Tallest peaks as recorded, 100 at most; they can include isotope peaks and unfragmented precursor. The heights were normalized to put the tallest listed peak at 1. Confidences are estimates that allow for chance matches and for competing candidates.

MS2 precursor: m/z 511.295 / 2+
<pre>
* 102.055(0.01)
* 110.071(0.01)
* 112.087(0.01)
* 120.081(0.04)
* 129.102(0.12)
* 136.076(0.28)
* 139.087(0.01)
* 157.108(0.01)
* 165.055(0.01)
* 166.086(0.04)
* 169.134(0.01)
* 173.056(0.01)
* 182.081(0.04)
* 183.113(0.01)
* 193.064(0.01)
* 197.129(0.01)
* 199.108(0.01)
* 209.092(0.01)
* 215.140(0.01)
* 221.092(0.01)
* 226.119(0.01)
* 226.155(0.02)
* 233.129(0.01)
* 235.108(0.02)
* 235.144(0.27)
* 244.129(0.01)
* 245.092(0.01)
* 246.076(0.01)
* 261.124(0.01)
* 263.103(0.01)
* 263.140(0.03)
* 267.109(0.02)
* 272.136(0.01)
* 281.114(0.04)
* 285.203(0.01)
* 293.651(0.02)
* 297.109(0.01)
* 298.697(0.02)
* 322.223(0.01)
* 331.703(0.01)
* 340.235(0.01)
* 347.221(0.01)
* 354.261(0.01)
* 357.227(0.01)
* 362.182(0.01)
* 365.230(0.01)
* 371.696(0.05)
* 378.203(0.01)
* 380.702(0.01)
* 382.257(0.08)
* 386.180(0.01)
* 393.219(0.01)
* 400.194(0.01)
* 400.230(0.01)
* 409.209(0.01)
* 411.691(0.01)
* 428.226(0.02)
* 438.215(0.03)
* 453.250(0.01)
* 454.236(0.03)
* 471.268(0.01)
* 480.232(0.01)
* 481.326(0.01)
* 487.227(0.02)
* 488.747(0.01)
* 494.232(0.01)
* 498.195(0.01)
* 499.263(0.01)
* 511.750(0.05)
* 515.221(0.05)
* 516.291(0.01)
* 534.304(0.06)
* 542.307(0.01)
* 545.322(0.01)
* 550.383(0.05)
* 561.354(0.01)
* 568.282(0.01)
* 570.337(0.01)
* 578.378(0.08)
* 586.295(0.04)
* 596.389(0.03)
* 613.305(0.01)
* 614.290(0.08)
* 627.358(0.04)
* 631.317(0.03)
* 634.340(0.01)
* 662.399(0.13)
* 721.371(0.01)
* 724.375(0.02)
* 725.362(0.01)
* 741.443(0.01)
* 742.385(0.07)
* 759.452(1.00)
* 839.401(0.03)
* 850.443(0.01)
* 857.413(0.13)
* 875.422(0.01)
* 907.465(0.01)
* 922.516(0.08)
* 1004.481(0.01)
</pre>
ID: VYPKRPVY 99%
PTMs: none | Monoisotopic mass: 1020.5757 Da | Share of listed intensity explained: 60% | Cleavages seen: 7 of 7 | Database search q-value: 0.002 | Protein match: 2-hydroxyacyl-CoA lyase 2 (T26C12.1, O61856) | Position in protein: 516-523 | Observed mass: 1020.575 Da
Peak assignments: 759.45 (y6), 136.08 (imm(Y)), 235.14 (a2), 662.40 (y5), 578.38 (PKRPV internal), 922.52 (y7), 382.26 (PKR internal), 534.30 (y4), 182.08 (y1), 627.36 (b5-NH3), 263.14 (b2), 226.16 (PK internal), 197.13 (PV internal), 378.20 (y3), 741.44 (b6), 481.33 (KRPV internal), 516.29 (y4-H2O), 169.13 (PV-CO internal), 545.32 (YPKR internal), 233.13 (YP-CO internal), 331.70 (y5^2), 285.20 (KR internal), 261.12 (YP internal), 112.09 (imm(R-NH3)), 453.25 (y7-NH3^2)

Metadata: Organism of origin: Caenorhabditis elegans. The sample: strain: syp-4::ha(ie29); gfp::cosa-1(meIs8); genotype: HA-tagged SYP-4, GFP-tagged COSA-1; material: meiotic nuclei from germline; time: young adult (48 hours after L1); medium: peptone-enriched nematode growth medium with E. coli OP50; treatment: bait: anti-HA antibody (SYP-4::HA); extract: anti-HA immunoprecipitation, in-gel digestion. The digesting enzyme was chymotrypsin.